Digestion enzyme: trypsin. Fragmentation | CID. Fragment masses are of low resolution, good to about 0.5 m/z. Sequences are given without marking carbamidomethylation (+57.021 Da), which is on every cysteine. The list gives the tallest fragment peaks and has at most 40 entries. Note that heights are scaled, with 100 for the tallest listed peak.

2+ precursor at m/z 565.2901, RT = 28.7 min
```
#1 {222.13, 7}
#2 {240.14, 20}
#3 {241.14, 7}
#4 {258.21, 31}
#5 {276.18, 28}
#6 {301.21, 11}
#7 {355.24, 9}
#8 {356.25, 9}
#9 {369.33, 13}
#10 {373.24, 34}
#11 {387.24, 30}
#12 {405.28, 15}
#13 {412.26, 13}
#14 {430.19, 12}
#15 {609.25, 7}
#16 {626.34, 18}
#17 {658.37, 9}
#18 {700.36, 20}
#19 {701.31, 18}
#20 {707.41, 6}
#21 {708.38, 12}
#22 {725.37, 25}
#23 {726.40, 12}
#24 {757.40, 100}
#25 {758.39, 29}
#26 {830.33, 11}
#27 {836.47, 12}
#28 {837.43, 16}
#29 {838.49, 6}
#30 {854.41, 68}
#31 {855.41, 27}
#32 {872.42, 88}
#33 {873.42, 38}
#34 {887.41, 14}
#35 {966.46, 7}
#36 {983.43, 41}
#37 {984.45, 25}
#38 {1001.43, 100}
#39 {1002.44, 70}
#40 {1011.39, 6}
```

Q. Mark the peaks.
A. 276.18 = y2+ | 405.28 = y3+ | 700.36 = y6+ | 757.40 = y7+ | 872.42 = y8+ | 1001.43 = y9+ | 258.21 = b2+ | 373.24 = b3+ | 430.19 = b4+ | 626.34 = b6+ | 725.37 = b7+ | 854.41 = b8+ | 983.43 = b9+ | 387.24 = y3-H2O+ | 240.14 = b2-H2O+ | 355.24 = b3-H2O+ | 356.25 = b3-NH3+ | 412.26 = b4-H2O+ | 609.25 = b6-NH3+ | 707.41 = b7-H2O+ | 708.38 = b7-NH3+ | 836.47 = b8-H2O+ | 837.43 = b8-NH3+ | 966.46 = b9-NH3+ | 726.40 = b7+ isotope | 758.39 = y7+ isotope | 838.49 = b8-NH3+ isotope | 873.42 = y8+ isotope | 1002.44 = y9+ isotope

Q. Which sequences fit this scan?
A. KEDGPVVEEK, near certain

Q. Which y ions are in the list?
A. y2, y3, y6, y7, y8 and y9.

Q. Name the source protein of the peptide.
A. Lipoprotein (Bd1804, Q6MM41, Bdellovibrio bacteriovorus), residues 23 to 32.

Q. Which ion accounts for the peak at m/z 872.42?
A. m/z: 872.42 | Ion: y8+ | Description: the last 8 residues (DGPVVEEK), charge 1+

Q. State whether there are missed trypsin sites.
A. Yes, 1: after K1.